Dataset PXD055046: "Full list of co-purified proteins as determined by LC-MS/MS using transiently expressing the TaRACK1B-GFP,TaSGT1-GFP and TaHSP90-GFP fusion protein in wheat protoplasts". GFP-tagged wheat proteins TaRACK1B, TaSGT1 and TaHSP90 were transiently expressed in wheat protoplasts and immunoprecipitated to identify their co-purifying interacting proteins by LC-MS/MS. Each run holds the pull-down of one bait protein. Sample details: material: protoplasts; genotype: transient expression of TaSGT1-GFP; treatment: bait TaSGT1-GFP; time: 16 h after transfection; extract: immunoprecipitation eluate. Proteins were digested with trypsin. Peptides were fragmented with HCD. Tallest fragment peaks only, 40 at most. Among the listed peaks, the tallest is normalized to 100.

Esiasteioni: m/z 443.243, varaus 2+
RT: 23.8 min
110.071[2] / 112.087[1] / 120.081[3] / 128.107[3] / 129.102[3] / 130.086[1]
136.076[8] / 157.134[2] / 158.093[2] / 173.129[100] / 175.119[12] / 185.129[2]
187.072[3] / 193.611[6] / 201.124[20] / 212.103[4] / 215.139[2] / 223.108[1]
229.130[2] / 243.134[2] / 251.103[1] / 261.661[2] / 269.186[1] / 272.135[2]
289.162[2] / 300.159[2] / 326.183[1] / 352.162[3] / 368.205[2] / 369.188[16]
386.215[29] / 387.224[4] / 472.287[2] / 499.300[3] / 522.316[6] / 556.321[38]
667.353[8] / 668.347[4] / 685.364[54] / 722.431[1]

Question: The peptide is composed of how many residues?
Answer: 8 residues long.

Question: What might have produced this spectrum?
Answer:
1. SLEGLPNR (prob. 0.99)

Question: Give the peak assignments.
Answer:
m/z 175.119: y1
m/z 289.162: y2
m/z 386.215: y3
m/z 499.300: y4
m/z 556.321: y5
m/z 685.364: y6
m/z 201.124: b2
m/z 158.093: y1-NH3
m/z 272.135: y2-NH3
m/z 368.205: y3-H2O
m/z 369.188: y3-NH3
m/z 667.353: y6-H2O
m/z 173.129: a2
m/z 187.072: internal EG
m/z 212.103: internal PN
m/z 215.139: internal LE-CO
m/z 243.134: internal LE
m/z 112.087: immonium R-NH3

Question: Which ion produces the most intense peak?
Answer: The peak at m/z 173.129 is assigned to a2, which represents the first 2 residues (SL), charge 1+, minus CO.

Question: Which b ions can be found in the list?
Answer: b2.